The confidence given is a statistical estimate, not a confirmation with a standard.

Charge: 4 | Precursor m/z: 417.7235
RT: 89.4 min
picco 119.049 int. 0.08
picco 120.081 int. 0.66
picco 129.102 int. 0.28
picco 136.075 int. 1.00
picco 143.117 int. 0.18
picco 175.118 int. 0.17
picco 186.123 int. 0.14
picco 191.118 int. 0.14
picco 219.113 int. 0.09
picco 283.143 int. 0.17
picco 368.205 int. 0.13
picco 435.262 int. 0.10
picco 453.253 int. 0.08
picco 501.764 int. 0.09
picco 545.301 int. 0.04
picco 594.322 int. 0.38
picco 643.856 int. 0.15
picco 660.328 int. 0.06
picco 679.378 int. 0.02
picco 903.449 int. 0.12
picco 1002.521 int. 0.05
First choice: YFAVGKVDKDQIER (confidence 99%)
Modifications: none | Elemental formula: C75H118N20O23 | Bond coverage: 8 of 13 | Organism: Pseudomonas putida | Residues whose order the peaks leave open: Y1-F2, G5-K6, D8-K9, Q11-E13
Interpreted peaks:
ion	m/z
immonium Y	136.075
immonium F	120.081
y(10)^2+	594.322
a(2)	283.143
y(1)	175.118
y(11)^2+	643.856
FA-28 internal	191.118
GK internal	186.123
y(7)	903.449
y(8)^2+	501.764
FA internal	219.113
y(12)^3+	453.253
y(5)	660.328
y(8)	1002.521
y(4)	545.301
y(12)^2+	679.378

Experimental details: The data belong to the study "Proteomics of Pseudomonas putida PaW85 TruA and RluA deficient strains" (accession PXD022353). Origin (species): Pseudomonas putida KT2440. Sample details: strain: PaW85 (KT2440 isogenic); material: whole cells; genotype: truA deletion; medium: M9 glucose + casamino acids; time: mid-log phase. Cleavage enzyme: trypsin. The mass spectrometer used for acquisition was LTQ Orbitrap XL.